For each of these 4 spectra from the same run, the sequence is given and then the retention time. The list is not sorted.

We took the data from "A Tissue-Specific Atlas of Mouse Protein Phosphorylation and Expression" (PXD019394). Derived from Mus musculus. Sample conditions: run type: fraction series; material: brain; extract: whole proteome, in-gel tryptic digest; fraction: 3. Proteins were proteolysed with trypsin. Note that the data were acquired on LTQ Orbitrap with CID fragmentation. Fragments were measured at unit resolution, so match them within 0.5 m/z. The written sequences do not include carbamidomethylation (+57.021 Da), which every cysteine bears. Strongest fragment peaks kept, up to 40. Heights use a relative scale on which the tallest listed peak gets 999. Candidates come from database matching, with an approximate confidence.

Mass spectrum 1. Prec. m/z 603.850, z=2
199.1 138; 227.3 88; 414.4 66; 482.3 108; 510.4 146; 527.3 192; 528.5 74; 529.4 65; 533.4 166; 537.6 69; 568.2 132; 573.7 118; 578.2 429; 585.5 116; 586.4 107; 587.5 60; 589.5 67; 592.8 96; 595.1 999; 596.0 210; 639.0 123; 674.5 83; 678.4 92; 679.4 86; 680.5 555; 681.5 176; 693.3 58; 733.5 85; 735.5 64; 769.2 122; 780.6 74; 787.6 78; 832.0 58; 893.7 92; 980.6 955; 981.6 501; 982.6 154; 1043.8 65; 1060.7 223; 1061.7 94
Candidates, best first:
- ILSNVFCLIK [99%]
Peak identities: 533.4: y4, 680.5: y5, 893.7: y7, 980.6: y8, 227.3: b2, 527.3: b5, 674.5: b6, 1060.7: b9, 510.4: b5-17, 1043.8: b9-17, 199.1: a2, 595.1: parent-18^2, 528.5: b5 isotope, 681.5: y5 isotope, 981.6: y8 isotope, 1061.7: b9 isotope
RT (min): 71.0

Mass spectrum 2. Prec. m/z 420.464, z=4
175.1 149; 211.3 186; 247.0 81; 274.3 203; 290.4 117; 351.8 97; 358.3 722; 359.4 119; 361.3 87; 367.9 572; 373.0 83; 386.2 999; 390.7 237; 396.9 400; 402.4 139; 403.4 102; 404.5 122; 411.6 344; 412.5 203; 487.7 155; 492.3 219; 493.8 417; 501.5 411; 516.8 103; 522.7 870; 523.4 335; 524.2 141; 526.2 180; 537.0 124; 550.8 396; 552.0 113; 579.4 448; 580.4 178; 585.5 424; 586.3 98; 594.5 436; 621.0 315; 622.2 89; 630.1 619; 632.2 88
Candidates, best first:
- LSEYSHHFVSAFVR [99%]
Peak identities: 175.1: y1, 274.3: y2, 211.3: y3^2, 492.3: y4, 579.4: y5, 493.8: y12^3, 522.7: y13^3, 501.5: b8^2, 594.5: b10^2, 630.1: b11^2, 580.4: y5 isotope
RT (min): 45.6

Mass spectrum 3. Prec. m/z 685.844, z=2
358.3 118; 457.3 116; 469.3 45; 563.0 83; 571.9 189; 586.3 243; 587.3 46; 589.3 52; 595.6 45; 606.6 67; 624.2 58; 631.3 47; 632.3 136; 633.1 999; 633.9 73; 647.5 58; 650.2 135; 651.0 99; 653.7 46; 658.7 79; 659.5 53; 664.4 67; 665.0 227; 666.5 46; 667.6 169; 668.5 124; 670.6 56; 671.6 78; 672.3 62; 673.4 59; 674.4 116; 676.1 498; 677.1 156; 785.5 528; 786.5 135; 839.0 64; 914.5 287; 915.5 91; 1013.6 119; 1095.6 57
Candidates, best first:
- DIEVEPVQQGEK [99%]
Peak identities: 589.3: y5, 785.5: y7, 914.5: y8, 1013.6: y9, 571.9: y10^2, 358.3: b3, 457.3: b4, 586.3: b5, 1095.6: b10, 563.0: y10-18^2, 587.3: b5 isotope, 786.5: y7 isotope, 915.5: y8 isotope
RT (min): 34.9

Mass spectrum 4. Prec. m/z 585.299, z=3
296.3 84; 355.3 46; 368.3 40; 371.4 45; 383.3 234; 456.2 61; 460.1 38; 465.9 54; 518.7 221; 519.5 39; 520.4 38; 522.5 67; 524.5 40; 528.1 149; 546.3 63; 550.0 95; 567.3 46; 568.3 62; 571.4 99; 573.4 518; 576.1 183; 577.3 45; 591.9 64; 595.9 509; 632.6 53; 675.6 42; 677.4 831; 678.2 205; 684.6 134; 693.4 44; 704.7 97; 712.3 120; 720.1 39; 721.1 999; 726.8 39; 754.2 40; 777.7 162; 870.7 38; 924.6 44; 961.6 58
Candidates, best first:
- EALSYFLTLTSESHR [99%]
Peak identities: 528.1: y4, 465.9: y8^2, 522.5: y9^2, 595.9: y10^2, 677.4: y11^2, 721.1: y12^2, 777.7: y13^2, 518.7: y13^3, 383.3: b4-18, 546.3: b5-18, 693.4: b6-18
RT (min): 67.6